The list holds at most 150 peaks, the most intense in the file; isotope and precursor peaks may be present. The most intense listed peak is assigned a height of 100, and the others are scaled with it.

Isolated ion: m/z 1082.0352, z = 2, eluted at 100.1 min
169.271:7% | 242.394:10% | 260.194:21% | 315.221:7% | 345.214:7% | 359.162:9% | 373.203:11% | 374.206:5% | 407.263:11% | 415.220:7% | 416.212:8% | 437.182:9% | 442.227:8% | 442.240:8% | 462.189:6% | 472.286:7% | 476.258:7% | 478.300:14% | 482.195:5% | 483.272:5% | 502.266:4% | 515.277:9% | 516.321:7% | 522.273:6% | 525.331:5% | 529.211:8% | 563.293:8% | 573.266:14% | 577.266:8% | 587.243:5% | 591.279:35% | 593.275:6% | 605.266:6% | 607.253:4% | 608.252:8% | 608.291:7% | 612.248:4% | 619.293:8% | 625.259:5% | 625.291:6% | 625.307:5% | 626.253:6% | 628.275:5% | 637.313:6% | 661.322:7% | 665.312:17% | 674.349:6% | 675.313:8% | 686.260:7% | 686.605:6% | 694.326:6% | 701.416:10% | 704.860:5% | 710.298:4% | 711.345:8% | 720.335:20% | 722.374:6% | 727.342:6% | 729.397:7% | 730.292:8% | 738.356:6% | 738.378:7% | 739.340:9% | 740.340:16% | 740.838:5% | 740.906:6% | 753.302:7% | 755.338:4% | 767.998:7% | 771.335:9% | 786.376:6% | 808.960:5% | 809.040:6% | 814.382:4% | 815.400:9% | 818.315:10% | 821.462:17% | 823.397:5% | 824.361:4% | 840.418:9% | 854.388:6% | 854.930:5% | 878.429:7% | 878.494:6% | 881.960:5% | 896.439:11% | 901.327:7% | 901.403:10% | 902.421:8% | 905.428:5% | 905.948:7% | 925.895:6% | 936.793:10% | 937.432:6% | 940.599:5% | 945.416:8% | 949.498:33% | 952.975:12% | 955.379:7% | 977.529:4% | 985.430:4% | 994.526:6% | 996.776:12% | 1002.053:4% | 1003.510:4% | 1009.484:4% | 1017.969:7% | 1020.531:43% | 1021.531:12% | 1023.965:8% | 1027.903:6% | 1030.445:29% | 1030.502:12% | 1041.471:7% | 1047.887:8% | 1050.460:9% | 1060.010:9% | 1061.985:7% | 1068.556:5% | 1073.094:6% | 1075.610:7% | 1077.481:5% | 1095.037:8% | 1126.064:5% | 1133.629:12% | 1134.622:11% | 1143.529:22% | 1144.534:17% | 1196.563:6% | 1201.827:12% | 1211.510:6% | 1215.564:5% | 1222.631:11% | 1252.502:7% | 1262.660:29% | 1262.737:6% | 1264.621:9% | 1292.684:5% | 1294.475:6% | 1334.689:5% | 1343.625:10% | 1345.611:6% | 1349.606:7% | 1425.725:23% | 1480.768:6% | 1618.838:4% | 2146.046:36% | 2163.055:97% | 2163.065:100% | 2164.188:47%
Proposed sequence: STAISMFYELAENDLAFIK, probability 0.99
Mods: none | Elemental formula: C99H151N21O31S | Precursor mass error: -2.2 ppm | Share of listed intensity explained: 33% | Bonds covered: 11 of 18 | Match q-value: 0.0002 | Observed mass: 2162.056 Da | Order taken from the database: S1-I4, S5-M6, N13-L15, I18-K19
Ions assigned: 260.19 = y_2; 345.21 = a_4; 373.20 = b_4; 374.21 = b_4 iso1; 407.26 = y_3; 442.23 = b_5-H2O; 478.30 = y_4; 529.21 = SMFY internal; 573.27 = b_6-H2O; 591.28 = b_6; 704.86 = y_12-NH3++; 720.34 = b_7-H2O; 738.36 = b_7; 901.40 = b_8; 949.50 = y_8; 1003.51 = y_9-NH3; 1020.53 = y_9; 1021.53 = y_9 iso1; 1030.45 = b_9; 1133.63 = y_10; 1143.53 = b_10; 1144.53 = b_10 iso1; 1196.56 = b_11-H2O; 1262.66 = y_11; 1343.63 = b_12; 1425.73 = y_12; 2163.06 = p

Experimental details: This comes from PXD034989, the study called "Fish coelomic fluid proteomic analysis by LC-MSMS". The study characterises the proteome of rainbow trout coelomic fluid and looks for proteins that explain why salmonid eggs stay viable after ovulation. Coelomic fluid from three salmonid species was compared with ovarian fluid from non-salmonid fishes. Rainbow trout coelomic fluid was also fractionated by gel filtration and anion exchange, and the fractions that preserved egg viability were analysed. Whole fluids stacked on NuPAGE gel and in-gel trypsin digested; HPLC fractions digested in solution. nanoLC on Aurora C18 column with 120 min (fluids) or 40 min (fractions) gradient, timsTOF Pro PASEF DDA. Digestion enzyme: trypsin. The instrument was timsTOF Pro.